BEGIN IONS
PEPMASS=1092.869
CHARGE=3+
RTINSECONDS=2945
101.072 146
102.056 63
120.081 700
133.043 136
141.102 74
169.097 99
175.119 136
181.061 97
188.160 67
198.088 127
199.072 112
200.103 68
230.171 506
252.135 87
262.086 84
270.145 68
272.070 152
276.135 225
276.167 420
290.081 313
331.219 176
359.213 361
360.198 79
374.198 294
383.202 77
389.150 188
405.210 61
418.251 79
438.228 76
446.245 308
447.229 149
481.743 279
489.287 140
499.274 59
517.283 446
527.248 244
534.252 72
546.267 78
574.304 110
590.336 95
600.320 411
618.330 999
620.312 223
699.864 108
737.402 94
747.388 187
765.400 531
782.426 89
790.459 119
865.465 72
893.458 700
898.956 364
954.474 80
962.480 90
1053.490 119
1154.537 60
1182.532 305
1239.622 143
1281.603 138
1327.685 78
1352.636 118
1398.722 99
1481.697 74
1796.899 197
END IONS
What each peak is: y1 (175.119), y2 (276.167), y3 (405.210), y4 (534.252), y8 (1327.685), y9 (1398.722), y9 2+ (699.864), y13 (1796.899), y13 2+ (898.956), b1 (359.213), b2 (446.245), b3 (517.283), b4 (618.330), b5 (765.400), b6 (893.458), b7 (1053.490), b8 (1182.532), b9 (1281.603), b10 (1352.636), y7-NH3 (1239.622), y7-NH3 2+ (620.312), y14-NH3 2+ (954.474), b3-H2O (499.274), b4-H2O (600.320), b5-H2O (747.388), a1 (331.219), a2 (418.251), a3 (489.287), a4 (590.336), a5 (737.402), a6 (865.465), a8 (1154.537), internal PA-CO (141.102), internal PA (169.097), internal AQ (200.103), internal PAT-H2O (252.135), internal C(cam)E-CO (262.086), internal PAT (270.145), internal C(cam)E-H2O (272.070), internal FQ (276.135), internal C(cam)E (290.081), internal C(cam)EV (389.150), Q immonium (101.072), E immonium (102.056), F immonium (120.081), C(cam) immonium (133.043), cleaved tag (230.171)
Putative peptide: (tmt)-ESATFQC(cam)EVAQPATEAAW(diox)FK(tmt)EETR
P(correct): 85%
Monoisotopic mass: 3275.5811 Da
Share of listed intensity explained: 83%
Backbone bonds with an ion: 17 of 23
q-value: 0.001
Protein: Obscurin (Obscn, A2AAJ9)
Species: Mus musculus
Residues whose order the peaks leave open: P12-E15, A17-K20

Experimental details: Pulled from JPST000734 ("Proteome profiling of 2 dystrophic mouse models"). Sample species: Mus musculus. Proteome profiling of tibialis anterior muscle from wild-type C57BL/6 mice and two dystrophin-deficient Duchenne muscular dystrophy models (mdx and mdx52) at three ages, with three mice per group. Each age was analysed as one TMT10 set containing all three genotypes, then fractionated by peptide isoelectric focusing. Recorded for this sample: strain: C57BL/6 background; material: tibialis anterior muscle; health: mixed: healthy and Duchenne muscular dystrophy models; multiplexed genotypes: wild type, mdx, mdx52 (3 mice each); fraction: IEF fraction 36. Enzyme used for proteolysis: trypsin. Spectra were recorded on Q Exactive using HCD fragmentation.